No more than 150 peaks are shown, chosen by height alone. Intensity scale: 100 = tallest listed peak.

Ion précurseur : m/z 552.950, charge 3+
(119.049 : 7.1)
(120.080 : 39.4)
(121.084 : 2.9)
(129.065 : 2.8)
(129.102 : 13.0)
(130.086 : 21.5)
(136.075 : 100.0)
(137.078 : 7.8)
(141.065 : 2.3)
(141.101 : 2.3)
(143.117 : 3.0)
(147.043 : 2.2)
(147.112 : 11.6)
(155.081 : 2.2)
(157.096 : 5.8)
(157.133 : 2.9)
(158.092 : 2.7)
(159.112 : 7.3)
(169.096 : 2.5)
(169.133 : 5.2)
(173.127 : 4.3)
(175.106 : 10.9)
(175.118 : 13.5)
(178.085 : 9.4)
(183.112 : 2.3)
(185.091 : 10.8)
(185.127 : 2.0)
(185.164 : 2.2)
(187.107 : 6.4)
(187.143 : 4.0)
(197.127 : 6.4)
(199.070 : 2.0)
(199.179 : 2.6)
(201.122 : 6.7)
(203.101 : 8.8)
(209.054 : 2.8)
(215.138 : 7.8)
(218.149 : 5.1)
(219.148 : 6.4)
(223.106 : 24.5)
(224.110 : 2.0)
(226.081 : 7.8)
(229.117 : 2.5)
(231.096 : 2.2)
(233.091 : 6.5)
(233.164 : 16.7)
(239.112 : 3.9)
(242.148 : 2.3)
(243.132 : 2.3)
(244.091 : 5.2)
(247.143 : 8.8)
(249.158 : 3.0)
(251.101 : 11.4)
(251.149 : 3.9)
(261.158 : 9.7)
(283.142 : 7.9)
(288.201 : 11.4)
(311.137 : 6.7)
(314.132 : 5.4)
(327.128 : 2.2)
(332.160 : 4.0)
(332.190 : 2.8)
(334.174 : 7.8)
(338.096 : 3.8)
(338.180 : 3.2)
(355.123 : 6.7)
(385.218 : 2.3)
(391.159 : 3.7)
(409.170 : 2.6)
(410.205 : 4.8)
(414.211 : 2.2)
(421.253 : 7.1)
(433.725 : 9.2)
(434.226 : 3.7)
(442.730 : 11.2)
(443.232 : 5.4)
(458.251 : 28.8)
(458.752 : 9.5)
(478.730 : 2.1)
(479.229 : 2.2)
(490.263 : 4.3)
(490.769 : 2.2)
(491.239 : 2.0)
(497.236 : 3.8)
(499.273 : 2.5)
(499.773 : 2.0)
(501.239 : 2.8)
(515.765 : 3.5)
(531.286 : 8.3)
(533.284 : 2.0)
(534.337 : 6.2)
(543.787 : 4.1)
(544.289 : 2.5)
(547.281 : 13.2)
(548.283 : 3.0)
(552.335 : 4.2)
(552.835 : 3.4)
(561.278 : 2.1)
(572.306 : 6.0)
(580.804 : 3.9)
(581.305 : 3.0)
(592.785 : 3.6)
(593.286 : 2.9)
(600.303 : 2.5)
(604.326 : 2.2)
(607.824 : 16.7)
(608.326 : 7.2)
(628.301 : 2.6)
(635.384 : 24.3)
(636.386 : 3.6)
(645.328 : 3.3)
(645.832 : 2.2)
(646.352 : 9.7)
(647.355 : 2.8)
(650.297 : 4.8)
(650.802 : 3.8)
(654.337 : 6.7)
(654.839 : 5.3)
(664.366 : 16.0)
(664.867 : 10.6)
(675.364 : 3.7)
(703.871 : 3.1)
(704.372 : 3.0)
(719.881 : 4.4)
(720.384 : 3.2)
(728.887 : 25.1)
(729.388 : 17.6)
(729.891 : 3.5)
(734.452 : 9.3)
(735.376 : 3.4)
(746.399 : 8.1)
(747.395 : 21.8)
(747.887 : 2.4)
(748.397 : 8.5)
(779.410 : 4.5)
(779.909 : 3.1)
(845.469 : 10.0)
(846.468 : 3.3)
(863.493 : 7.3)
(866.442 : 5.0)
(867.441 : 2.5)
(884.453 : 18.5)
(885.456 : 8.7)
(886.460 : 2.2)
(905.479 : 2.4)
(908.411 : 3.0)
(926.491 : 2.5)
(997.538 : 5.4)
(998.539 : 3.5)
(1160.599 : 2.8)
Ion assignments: y1 at 147.112, y2 at 218.149, y3 at 332.190, y5 at 490.263, y6 at 547.281, y7 at 646.352, y8 at 747.395, y9 at 884.453, y9 2+ at 442.730, y10 at 997.538, y10 2+ at 499.273, y11 at 1160.599, y11 2+ at 580.804, y12 2+ at 654.337, y13 2+ at 703.871, b2 at 251.101, b4 at 497.236, y1-H2O at 129.102, y1-NH3 at 130.086, y2-NH3 at 201.122, y9-H2O at 866.442, y9-H2O 2+ at 433.725, y12-H2O 2+ at 645.328, b2-H2O at 233.091, b3-H2O at 332.160, b4-H2O at 479.229, a2 at 223.106, internal VG at 157.096, internal SV-CO at 159.112, internal SV-H2O at 169.096, internal SV at 187.107, internal VF-CO at 219.148, internal HT at 239.112, internal VF at 247.143, internal IH at 251.149, internal FY-CO at 283.142, internal FY at 311.137, internal SVF at 334.174, internal HTV at 338.180, internal VFY at 410.205, internal YIH at 414.211, internal FYIH at 561.278, imm F at 120.080, imm Y at 136.075, imm F isotope at 121.084, imm Y isotope at 137.078, a2 isotope at 224.110, y9-H2O 2+ isotope at 434.226, y9 2+ isotope at 443.232, y10 2+ isotope at 499.773, y6 isotope at 548.283, y11 2+ isotope at 581.305, y12-H2O 2+ isotope at 645.832, y7 isotope at 647.355, y12 2+ isotope at 654.839, y13 2+ isotope at 704.372, y8 isotope at 748.397, y9-H2O isotope at 867.441, y9 isotope at 885.456, y9 2nd isotope at 886.460, y10 isotope at 998.539
Assignment: YSVFYIHTVGGTNAK 0.99
Modified residues: none; Molecular formula: C77H113N19O22; Intensity explained: 50%; Backbone bonds with an ion: 12 of 14; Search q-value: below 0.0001; Precursor neutral mass: 1655.828 Da

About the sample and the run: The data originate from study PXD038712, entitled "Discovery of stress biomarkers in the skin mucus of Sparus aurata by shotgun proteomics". Sample species: Sparus aurata. Protease for the digest: trypsin. MS instrument: Q Exactive.